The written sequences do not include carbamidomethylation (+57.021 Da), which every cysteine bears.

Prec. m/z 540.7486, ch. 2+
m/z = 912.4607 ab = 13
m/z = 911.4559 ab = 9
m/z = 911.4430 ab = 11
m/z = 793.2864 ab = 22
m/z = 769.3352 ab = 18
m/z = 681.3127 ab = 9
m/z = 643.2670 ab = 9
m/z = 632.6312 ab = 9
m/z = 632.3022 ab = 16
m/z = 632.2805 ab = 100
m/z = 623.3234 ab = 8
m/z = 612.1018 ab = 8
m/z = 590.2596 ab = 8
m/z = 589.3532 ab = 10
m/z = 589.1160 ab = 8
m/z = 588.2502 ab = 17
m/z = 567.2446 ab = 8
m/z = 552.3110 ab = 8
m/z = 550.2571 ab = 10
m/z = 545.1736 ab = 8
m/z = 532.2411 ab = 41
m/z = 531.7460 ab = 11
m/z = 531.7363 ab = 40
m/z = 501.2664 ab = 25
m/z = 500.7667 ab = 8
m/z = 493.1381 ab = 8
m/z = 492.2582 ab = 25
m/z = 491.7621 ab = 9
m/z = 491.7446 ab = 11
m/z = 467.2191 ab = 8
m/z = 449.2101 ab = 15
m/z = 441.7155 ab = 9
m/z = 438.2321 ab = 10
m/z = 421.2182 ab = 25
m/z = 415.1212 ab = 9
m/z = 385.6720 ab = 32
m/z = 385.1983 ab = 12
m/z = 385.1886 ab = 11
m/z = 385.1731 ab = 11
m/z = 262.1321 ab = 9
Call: (-17.03)-QSLHTY(+79.97)LR
Estimated probability: 0.99
Competing matches: none found
PTMs: cyclisation to pyroglutamate on the N-terminus and phosphorylation on Y6
Formula: C45H70N13O16P
Monoisotopic mass: 1079.4801 Da
Share of listed intensity explained: 43%
Taxon: Homo sapiens
Residues the ladder does not order: Q1-S2, L7-R8
Annotated peaks:
m/z = 912.4607 ab = 13 assignment = unknown
m/z = 911.4559 ab = 9 assignment = unknown
m/z = 911.4430 ab = 11 assignment = unknown
m/z = 793.2864 ab = 22 assignment = b6
m/z = 769.3352 ab = 18 assignment = y5
m/z = 681.3127 ab = 9 assignment = unknown
m/z = 643.2670 ab = 9 assignment = unknown
m/z = 632.6312 ab = 9 assignment = unknown
m/z = 632.3022 ab = 16 assignment = unknown
m/z = 632.2805 ab = 100 assignment = y4
m/z = 623.3234 ab = 8 assignment = unknown
m/z = 612.1018 ab = 8 assignment = unknown
m/z = 590.2596 ab = 8 assignment = unknown
m/z = 589.3532 ab = 10 assignment = unknown
m/z = 589.1160 ab = 8 assignment = unknown
m/z = 588.2502 ab = 17 assignment = unknown
m/z = 567.2446 ab = 8 assignment = unknown
m/z = 552.3110 ab = 8 assignment = unknown
m/z = 550.2571 ab = 10 assignment = b5
m/z = 545.1736 ab = 8 assignment = unknown
m/z = 532.2411 ab = 41 assignment = p-NH3^2+
m/z = 531.7460 ab = 11 assignment = p-H2O^2+
m/z = 531.7363 ab = 40 assignment = unknown
m/z = 501.2664 ab = 25 assignment = unknown
m/z = 500.7667 ab = 8 assignment = unknown
m/z = 493.1381 ab = 8 assignment = unknown
m/z = 492.2582 ab = 25 assignment = unknown
m/z = 491.7621 ab = 9 assignment = p-H3PO4^2+
m/z = 491.7446 ab = 11 assignment = unknown
m/z = 467.2191 ab = 8 assignment = unknown
m/z = 449.2101 ab = 15 assignment = b4
m/z = 441.7155 ab = 9 assignment = y6^2+
m/z = 438.2321 ab = 10 assignment = unknown
m/z = 421.2182 ab = 25 assignment = a4
m/z = 415.1212 ab = 9 assignment = unknown
m/z = 385.6720 ab = 32 assignment = unknown
m/z = 385.1983 ab = 12 assignment = unknown
m/z = 385.1886 ab = 11 assignment = unknown
m/z = 385.1731 ab = 11 assignment = y5^2+
m/z = 262.1321 ab = 9 assignment = unknown

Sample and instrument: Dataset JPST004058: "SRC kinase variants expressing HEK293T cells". The sample was sourced from Homo sapiens. Conditions of this sample: strain: HEK293T; material: cell lysate; extract: TiO2 phosphopeptide enrichment. The proteins were cleaved with trypsin.